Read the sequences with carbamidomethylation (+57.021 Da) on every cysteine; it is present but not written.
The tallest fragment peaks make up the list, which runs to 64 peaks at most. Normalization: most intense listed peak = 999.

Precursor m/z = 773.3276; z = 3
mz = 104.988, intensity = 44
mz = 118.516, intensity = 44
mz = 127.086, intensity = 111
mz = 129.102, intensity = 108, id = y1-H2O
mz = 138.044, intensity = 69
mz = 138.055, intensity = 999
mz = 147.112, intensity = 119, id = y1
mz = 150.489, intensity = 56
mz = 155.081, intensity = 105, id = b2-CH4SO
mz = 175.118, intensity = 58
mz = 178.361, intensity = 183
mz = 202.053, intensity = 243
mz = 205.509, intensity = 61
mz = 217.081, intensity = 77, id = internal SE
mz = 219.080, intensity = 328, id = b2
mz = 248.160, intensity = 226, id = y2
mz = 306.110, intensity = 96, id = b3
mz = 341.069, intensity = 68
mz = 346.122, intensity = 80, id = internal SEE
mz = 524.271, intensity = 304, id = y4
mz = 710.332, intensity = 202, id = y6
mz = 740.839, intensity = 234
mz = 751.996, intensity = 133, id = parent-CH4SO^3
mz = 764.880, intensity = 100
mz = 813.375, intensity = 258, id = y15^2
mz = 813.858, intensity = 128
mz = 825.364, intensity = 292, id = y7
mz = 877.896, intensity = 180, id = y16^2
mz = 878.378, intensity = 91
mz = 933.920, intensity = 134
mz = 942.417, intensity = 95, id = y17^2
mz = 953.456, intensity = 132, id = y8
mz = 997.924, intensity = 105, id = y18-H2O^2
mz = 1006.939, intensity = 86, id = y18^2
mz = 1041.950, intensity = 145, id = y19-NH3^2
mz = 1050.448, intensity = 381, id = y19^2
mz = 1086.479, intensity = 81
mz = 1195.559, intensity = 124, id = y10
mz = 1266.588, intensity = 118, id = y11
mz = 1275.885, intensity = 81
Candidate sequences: {"AM(ox)SEEESNSAANQKDADFETK": 0.99}
Modifications: oxidation on M2
Formula: C92H144N26O42S
Calculated monoisotopic mass: 2316.9652 Da
Precursor mass error: -1.8 ppm
Cleavages seen: 13 of 20
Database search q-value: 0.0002
Source protein: Sec-independent protein translocase protein TatA (tatA, P57051)
Position in protein: 42-62
Species: Vibrio cholerae
Precursor neutral mass: 2316.961 Da

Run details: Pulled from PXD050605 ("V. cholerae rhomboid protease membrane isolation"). The sample was sourced from Vibrio cholerae O1 biovar El Tor str. N16961. The peptides result from digestion with trypsin. Spectra from Orbitrap Fusion Lumos.